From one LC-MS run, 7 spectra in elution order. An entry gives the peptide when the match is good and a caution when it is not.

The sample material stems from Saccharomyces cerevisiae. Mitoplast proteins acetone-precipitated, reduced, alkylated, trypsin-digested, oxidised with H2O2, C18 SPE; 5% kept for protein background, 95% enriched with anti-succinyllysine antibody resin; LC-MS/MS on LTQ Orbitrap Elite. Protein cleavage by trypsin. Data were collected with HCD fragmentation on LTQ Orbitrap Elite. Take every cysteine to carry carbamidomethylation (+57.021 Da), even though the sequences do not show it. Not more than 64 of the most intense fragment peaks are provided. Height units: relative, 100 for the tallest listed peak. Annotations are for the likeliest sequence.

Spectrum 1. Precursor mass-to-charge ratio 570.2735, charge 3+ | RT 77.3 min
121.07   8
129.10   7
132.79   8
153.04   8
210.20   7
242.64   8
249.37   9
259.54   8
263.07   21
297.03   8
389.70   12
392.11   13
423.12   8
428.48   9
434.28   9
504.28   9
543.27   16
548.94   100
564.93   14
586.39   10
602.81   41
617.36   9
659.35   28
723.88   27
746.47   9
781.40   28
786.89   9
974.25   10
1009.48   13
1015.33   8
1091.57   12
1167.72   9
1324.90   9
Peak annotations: y4 at 504.28; y5 at 617.36; y10^2+ at 602.81; y11^2+ at 659.35; y12^2+ at 723.88; y13^2+ at 781.40; b2 at 263.07; b3 at 392.11; prec-CH4SO^3+ at 548.94
Best match: M(ox)DELSEQDKLTVER - fairly confident
Modifications: oxidation on M1
Monoisotopic mass: 1707.7985 Da
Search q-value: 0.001
Protein: ATP synthase subunit beta, mitochondrial (ATP2, P00830)
Neutral mass: 1707.799 Da
Peptide ends: one end was not made by the enzyme

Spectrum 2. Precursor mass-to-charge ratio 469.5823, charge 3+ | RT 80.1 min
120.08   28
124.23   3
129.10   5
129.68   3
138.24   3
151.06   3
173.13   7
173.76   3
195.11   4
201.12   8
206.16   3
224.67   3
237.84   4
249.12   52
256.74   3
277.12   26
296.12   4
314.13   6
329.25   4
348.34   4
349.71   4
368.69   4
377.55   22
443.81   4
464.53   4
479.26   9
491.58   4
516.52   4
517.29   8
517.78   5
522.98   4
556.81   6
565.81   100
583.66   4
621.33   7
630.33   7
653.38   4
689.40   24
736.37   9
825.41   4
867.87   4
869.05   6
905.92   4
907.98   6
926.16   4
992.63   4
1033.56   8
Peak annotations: y4 at 479.26; y6 at 689.40; y9 at 1033.56; y9^2+ at 517.29; y10^2+ at 565.81; y10^3+ at 377.55; y11^2+ at 630.33; b2 at 277.12; y1-H2O at 129.10; y2-NH3 at 201.12; y10-H2O^2+ at 556.81; y11-H2O^2+ at 621.33; a2 at 249.12; int. EPS-H2O at 296.12; int. EPS at 314.13; imm F at 120.08
Best match: FEPSEKPIFNAK - fairly confident
Modifications: none
Monoisotopic mass: 1405.7242 Da
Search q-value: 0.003
Protein: ATP synthase subunit gamma, mitochondrial (ATP3, P38077)
Neutral mass: 1405.725 Da
Peptide ends: one end was not made by the enzyme

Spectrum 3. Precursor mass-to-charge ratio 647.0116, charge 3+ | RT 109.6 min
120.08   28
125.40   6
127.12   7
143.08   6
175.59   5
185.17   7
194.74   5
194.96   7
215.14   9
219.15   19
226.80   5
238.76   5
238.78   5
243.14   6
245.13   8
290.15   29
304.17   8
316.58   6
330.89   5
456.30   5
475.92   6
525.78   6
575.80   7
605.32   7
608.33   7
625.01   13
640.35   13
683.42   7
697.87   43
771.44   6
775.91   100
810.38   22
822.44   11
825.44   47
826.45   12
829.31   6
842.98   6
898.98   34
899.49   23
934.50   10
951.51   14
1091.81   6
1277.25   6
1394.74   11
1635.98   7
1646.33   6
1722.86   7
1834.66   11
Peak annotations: y11 at 1394.74; y11^2+ at 697.87; y13^2+ at 775.91; y14^2+ at 825.44; y15^2+ at 898.98; y16^2+ at 934.50; b2 at 143.08; b3 at 290.15; int. LT at 215.14; int. LE at 243.14; int. FVG at 304.17; imm F at 120.08
Best match: AAFVGVPHEKALELTEK(succ) - doubtful
Neutral mass: 1938.013 Da

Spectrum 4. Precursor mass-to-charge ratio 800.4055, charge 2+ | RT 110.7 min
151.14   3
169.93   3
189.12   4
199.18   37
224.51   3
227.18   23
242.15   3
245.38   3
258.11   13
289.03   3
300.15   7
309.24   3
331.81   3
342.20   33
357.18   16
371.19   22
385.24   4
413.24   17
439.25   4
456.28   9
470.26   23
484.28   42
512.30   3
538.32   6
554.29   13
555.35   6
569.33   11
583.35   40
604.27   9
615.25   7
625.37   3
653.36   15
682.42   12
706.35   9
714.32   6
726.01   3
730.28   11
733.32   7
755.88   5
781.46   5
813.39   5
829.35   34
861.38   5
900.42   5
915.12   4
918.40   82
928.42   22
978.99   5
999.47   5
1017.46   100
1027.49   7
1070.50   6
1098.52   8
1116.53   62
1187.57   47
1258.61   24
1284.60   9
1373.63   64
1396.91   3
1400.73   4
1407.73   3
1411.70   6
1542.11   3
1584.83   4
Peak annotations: y2 at 189.12; y5 at 604.27; y6 at 733.32; y7 at 861.38; y8 at 918.40; y9 at 1017.46; y10 at 1116.53; y11 at 1187.57; y12 at 1258.61; y13 at 1373.63; b2 at 227.18; b3 at 342.20; b4 at 413.24; b5 at 484.28; b6 at 583.35; b7 at 682.42; b13^2+ at 706.35; b14^2+ at 755.88; y10-H2O at 1098.52; a2 at 199.18; a5 at 456.28; a6 at 555.35; int. AAV at 242.15; int. QE at 258.11; int. LDA at 300.15; int. DAAV at 357.18; int. LDAA at 371.19
Best match: LLDAAVVGQEHYDVA - confident
Modifications: none
Monoisotopic mass: 1598.7940 Da
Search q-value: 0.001
Protein: ATP synthase subunit beta, mitochondrial (ATP2, P00830)
Neutral mass: 1598.796 Da
Peptide ends: one end was not made by the enzyme

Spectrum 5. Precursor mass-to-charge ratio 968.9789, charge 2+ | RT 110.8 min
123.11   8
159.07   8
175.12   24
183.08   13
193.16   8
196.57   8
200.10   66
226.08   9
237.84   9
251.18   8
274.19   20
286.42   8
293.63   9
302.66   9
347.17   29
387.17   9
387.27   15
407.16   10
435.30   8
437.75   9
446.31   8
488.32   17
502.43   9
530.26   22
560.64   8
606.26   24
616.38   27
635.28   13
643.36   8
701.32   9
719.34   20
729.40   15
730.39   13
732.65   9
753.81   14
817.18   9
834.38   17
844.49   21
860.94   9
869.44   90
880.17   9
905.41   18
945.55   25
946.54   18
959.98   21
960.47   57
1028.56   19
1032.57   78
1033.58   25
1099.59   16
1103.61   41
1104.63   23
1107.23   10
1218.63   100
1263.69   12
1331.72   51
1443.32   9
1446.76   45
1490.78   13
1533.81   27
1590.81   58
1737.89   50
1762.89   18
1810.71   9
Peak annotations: y1 at 175.12; y2 at 274.19; y3 at 387.27; y4 at 488.32; y5 at 616.38; y6 at 844.49; y7 at 945.55; y8 at 1032.57; y9 at 1103.61; y10 at 1218.63; y11 at 1331.72; y12 at 1446.76; y13 at 1533.81; y14 at 1590.81; y15 at 1737.89; y15^2+ at 869.44; b2 at 200.10; b3 at 347.17; b6 at 606.26; b7 at 719.34; b8 at 834.38; b9 at 905.41; b16 at 1762.89; y15-NH3^2+ at 860.94; b2-NH3 at 183.08; b4-NH3 at 387.17; b7-H2O at 701.32; prec-H2O^2+ at 959.98; prec-NH3^2+ at 960.47; int. FGSD at 407.16
Best match: AQFGSDLDASTK(succ)QTLVR - fairly confident
Modifications: succinylation on K12
Monoisotopic mass: 1935.9538 Da
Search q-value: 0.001
Protein: ATP synthase subunit alpha, mitochondrial (ATP1, P07251)
Neutral mass: 1935.943 Da
Peptide ends: one end was not made by the enzyme

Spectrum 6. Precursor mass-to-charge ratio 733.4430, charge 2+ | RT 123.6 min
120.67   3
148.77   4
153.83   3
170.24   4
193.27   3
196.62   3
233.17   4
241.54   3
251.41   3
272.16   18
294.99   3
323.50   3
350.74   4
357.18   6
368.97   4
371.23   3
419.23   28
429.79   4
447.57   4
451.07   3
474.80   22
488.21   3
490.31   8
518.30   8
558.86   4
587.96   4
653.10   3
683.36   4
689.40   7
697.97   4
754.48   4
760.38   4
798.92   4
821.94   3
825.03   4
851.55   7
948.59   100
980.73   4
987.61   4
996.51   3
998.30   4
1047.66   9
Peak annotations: y8 at 754.48; y9 at 851.55; y10 at 948.59; y10^2+ at 474.80; y11 at 1047.66; b3 at 272.16; b4 at 419.23; b5 at 518.30; a5 at 490.31
Best match: SAIFVPPPIAAAAIK - fairly confident
Modifications: none
Monoisotopic mass: 1464.8704 Da
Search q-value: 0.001
Protein: Succinate--CoA ligase [ADP-forming] subunit alpha, mitochondrial (LSC1, P53598)
Neutral mass: 1464.871 Da
Peptide ends: one end was not made by the enzyme

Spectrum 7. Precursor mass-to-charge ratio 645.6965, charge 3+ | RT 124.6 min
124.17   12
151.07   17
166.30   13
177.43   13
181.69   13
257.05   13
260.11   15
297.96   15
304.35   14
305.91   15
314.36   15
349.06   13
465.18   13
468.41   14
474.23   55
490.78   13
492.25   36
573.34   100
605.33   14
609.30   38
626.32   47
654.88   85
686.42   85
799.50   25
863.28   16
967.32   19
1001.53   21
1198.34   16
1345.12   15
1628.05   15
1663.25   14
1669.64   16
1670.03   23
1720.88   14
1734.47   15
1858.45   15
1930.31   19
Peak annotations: y4 at 573.34; y5 at 686.42; y6 at 799.50; y11^2+ at 654.88; b7 at 626.32; b7-NH3 at 609.30
Best match: AANQGALPPDLSLIVK(succ)AR picked at isotope +1 - tentative
Neutral mass: 1934.068 Da (M+1 peak)